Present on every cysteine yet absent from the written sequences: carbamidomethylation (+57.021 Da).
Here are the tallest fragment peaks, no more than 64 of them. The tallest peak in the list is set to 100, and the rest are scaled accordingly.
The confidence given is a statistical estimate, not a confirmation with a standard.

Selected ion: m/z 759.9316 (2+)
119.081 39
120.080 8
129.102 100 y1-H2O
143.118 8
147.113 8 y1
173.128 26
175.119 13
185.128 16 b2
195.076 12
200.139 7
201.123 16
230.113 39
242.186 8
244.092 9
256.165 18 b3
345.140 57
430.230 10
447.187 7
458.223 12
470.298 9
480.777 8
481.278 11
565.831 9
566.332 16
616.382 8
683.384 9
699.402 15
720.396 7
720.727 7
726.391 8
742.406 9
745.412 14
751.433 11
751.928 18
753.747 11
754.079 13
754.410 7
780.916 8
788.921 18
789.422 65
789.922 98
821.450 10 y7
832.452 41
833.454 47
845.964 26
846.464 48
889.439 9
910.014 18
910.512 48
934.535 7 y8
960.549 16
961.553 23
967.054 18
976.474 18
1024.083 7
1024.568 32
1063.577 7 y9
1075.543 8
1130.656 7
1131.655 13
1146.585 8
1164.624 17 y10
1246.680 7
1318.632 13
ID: IAAVTELYNQIGVK (90%)
Calculated monoisotopic mass: 1517.8453 Da
Error: +2.2 ppm
Bonds covered: 7 of 13
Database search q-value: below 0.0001
Precursor neutral mass: 1517.849 Da
Order not shown by the fragments: I1-A2, Y8-V13
Probable co-eluting peptide: TQDIKLPSFDGLKSENIITR (3+, m/z 759.08): y1 (175.119), b2 (230.113), b3 (345.140), b4 (458.223), b6 (699.402), y7 (832.452), y8 (960.549), y10 (1130.656)

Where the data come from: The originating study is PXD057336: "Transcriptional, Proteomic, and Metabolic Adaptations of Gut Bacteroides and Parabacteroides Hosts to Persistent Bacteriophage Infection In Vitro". enzyme=trypsin. Instrument used: Orbitrap Exploris 480. Fragmentation used: HCD.